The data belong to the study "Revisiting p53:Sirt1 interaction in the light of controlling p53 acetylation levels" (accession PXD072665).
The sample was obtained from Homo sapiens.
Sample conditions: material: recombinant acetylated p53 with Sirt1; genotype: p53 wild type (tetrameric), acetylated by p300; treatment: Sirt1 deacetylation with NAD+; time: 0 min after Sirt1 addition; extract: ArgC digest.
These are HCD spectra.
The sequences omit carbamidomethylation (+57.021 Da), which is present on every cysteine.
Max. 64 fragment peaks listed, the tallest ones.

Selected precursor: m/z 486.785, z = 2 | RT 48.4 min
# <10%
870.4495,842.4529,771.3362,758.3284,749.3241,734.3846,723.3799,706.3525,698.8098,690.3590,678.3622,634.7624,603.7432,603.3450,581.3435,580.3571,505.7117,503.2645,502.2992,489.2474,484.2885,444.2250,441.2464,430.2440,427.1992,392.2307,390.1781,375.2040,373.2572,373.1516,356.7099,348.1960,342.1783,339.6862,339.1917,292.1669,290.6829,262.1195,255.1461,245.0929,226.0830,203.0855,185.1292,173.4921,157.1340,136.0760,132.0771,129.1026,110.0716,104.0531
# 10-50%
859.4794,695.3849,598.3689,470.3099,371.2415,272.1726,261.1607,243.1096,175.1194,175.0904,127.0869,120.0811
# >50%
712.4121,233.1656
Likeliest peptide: IFNQVVPR - secure
Modifications: none
Monoisotopic mass: 971.5553 Da
From protein: NAD-dependent protein deacetylase sirtuin-1 (SIRT1, Q96EB6)
Organism: Homo sapiens
Neutral mass: 971.555 Da
Cleavage: one end was not made by the enzyme
Order not shown by the fragments: none
Peak identities: imm F 120.0811; y1 175.1194; a2 233.1656; internal NQ 243.1096; y2-17 255.1461; b2 261.1607; internal FN 262.1195; y2 272.1726; internal NQV 342.1783; y6-17(2+) 348.1960; y6(2+) 356.7099; y3 371.2415; b3 375.2040; internal FNQ 390.1781; y7(2+) 430.2440; internal NQVV 441.2464; y4 470.3099; internal FNQV 489.2474; b4 503.2645; y5-17 581.3435; y5 598.3689; y6-17 695.3849; y6 712.4121; y7-17 842.4529; y7 859.4794